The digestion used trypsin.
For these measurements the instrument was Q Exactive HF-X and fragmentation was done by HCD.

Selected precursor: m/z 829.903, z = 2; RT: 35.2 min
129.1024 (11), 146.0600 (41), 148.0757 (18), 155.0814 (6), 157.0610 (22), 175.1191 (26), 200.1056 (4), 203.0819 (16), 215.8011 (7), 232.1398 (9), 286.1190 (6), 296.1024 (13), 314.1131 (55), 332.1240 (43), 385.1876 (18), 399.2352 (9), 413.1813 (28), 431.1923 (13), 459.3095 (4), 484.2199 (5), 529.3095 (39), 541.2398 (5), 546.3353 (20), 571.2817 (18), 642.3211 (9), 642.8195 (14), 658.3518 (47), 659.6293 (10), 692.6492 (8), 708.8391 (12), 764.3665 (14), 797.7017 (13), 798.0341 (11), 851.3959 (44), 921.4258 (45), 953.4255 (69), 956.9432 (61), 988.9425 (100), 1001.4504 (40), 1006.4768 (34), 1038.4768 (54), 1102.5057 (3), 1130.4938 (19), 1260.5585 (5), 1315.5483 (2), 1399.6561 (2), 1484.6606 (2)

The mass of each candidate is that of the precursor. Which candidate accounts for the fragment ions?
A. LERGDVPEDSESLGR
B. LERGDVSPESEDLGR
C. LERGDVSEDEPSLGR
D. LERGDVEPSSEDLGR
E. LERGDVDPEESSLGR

C. Matching b and y ions: 7 for A, 7 for B, 10 for C, 7 for D and 7 for E.

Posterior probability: 99%
Ions assigned:
mz,ion
175.1191,y(1)
232.1398,y(2)
529.3095,y(5)
658.3518,y(6)
1260.5585,y(12)
708.8391,y(13)^2
399.2352,b(3)
571.2817,b(5)
1001.4504,b(9)
1130.4938,b(10)
1399.6561,y(13)-NH3
1102.5057,a(10)